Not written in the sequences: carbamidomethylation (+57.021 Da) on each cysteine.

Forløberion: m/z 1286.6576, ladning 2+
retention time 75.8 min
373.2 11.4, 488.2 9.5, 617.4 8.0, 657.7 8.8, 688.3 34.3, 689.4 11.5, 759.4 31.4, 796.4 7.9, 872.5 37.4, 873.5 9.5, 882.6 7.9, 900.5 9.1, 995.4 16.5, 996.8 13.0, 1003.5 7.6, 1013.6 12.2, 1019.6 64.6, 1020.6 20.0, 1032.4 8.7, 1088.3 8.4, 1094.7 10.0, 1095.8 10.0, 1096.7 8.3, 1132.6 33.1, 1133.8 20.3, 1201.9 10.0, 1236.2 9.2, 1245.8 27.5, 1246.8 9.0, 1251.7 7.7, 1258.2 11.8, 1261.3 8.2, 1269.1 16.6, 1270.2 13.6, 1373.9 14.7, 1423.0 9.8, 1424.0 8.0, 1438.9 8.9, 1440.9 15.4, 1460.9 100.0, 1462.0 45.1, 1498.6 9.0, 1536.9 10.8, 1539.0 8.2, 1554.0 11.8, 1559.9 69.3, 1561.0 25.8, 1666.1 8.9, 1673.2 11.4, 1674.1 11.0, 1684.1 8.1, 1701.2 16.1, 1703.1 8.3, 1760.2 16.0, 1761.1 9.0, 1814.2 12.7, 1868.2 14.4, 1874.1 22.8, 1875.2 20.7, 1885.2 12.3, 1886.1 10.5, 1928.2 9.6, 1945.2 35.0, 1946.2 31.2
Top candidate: AIDDNVANSIVSQLLFLAAEDPEK
Confidence: 0.99
Modifications: none | Chemical formula: C113H182N28O40 | Calculated monoisotopic mass: 2571.3068 Da | Precursor error: -2.4 ppm | Explained intensity: 72% | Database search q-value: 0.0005 | Source protein: ATP-dependent Clp protease proteolytic subunit (clpP, P80244) | Position in protein: 35-58 | Organism: Bacillus subtilis
What each peak is:
m/z 373.2: y3
m/z 617.4: y5
m/z 688.3: y6
m/z 689.4: y6 M+1
m/z 759.4: y7
m/z 796.4: b8-NH3
m/z 872.5: y8
m/z 873.5: y8 M+1
m/z 882.6: b9-H2O
m/z 900.5: b9
m/z 1013.6: b10
m/z 1019.6: y9
m/z 1020.6: y9 M+1
m/z 1094.7: b11-H2O
m/z 1132.6: y10
m/z 1133.8: y10 M+1
m/z 1245.8: y11
m/z 1246.8: y11 M+1
m/z 1373.9: y12
m/z 1440.9: b14
m/z 1460.9: y13
m/z 1462.0: y13 M+1
m/z 1536.9: b15-NH3
m/z 1554.0: b15
m/z 1559.9: y14
m/z 1561.0: y14 M+1
m/z 1814.2: b17
m/z 1868.2: b18-NH3
m/z 1874.1: y17
m/z 1875.2: y17 M+1
m/z 1885.2: b18
m/z 1886.1: b18 M+1
m/z 1945.2: y18
m/z 1946.2: y18 M+1

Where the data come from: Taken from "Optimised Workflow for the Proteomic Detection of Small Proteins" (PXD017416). The sample was sourced from Bacillus subtilis subsp. subtilis str. 168. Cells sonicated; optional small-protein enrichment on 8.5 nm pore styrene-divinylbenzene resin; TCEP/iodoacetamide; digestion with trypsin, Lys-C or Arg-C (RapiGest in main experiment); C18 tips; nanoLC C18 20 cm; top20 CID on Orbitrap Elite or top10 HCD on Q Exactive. Experimental condition: strain: 168 trp+; material: cells (intracellular proteins); extract: Lys-C digest; method: LTQ Orbitrap Elite, CID. The enzyme used for digestion was trypsin. Fragmented by CID. Expect fragment mass errors of up to 0.5 m/z.